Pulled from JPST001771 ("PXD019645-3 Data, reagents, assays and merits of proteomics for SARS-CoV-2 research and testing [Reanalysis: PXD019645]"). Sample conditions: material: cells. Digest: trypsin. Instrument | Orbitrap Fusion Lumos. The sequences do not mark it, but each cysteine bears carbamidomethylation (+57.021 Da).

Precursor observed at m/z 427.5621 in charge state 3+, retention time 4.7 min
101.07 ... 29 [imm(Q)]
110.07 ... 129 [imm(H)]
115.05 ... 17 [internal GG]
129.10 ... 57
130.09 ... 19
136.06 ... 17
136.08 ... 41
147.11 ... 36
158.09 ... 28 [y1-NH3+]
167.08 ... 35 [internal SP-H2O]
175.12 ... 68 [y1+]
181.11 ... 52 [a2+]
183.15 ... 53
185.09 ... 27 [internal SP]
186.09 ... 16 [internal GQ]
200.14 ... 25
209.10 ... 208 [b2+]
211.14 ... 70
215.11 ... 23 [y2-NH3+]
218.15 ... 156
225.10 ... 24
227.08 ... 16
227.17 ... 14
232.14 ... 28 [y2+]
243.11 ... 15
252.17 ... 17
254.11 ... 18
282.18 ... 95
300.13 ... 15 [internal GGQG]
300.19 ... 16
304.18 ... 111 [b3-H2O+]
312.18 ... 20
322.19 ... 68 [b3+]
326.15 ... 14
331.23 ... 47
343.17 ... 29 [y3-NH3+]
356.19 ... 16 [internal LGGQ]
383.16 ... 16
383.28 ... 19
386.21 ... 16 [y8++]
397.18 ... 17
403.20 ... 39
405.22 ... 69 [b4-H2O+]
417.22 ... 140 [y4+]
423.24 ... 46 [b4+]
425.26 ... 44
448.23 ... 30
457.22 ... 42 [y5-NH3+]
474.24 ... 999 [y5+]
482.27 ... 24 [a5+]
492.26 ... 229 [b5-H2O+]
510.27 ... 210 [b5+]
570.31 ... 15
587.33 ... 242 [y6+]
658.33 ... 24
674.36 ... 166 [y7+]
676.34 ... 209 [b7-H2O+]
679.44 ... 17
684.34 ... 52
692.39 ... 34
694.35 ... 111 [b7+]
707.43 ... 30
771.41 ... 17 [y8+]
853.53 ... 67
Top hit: HALTSPSLGGQGR
Est. probability: 99%
Modified residues: none
Molecular formula: C53H89N19O18
Explained intensity: 74%
Neutral mass: 1279.664 Da
Order not shown by the fragments: H1-A2, G10-Q11